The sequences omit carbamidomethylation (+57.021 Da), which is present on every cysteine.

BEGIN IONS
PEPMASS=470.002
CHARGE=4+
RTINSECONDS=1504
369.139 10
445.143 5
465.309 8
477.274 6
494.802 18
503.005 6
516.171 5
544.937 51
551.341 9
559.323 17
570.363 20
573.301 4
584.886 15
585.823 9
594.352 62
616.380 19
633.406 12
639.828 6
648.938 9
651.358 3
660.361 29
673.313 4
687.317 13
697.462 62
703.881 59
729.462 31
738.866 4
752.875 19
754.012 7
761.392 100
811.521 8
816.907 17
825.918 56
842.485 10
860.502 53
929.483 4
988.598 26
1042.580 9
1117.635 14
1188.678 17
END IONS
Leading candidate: LLEDSMAEKMLAREIK
Reliability: 99%
Modifications: none
Molecular formula: C80H141N21O26S2
Identified fragments:
  616.38 y5
  729.46 y6
  860.50 y7
  988.60 y8
  494.80 y8++
  1117.64 y9
  559.32 y9++
  1188.68 y10
  660.36 y11++
  703.88 y12++
  761.39 y13++
  825.92 y14++
  842.49 y7-H2O
  651.36 y11-H2O++
  752.88 y13-NH3++
  816.91 y14-H2O++

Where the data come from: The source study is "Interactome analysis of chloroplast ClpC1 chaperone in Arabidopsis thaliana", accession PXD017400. Sample organism: Arabidopsis thaliana. The sample: material: rosette leaf, StrepTactin affinity eluate. Protease for the digest: trypsin. The instrument in this experiment was Q Exactive.